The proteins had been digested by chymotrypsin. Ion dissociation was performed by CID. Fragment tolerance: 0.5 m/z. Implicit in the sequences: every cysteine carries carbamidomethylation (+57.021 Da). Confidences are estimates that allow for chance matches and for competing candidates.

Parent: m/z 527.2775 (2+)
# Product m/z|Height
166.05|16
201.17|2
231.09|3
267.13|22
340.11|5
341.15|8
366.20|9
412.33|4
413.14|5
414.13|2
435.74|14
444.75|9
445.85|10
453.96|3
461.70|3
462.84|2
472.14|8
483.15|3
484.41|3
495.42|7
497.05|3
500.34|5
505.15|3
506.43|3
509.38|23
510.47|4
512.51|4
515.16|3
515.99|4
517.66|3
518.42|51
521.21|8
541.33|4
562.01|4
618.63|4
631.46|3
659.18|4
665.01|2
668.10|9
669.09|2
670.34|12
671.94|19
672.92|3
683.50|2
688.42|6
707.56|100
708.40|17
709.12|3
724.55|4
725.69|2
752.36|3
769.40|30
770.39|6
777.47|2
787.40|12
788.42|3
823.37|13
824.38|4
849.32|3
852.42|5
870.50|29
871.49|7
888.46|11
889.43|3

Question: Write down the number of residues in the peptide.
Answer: Residues: 9.

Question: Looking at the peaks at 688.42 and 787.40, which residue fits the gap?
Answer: Gap 98.98: valine (V), residue mass 99.07.

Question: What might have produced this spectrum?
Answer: ETKSLEVTF [99%]

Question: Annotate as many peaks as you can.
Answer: 166.05 = y1, 231.09 = b2, 267.13 = y2, 341.15 = b3-H2O, 366.20 = y3, 444.75 = b8^2, 518.42 = p-H2O^2, 541.33 = b5-H2O, 670.34 = b6-H2O, 688.42 = b6, 769.40 = b7-H2O, 787.40 = b7, 788.42 = b7+i, 823.37 = y7, 824.38 = y7+i, 870.50 = b8-H2O, 888.46 = b8, 889.43 = b8+i

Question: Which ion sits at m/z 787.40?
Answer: The signal at m/z 787.40 corresponds to b7, namely the first 7 residues (ETKSLEV), charge 1+.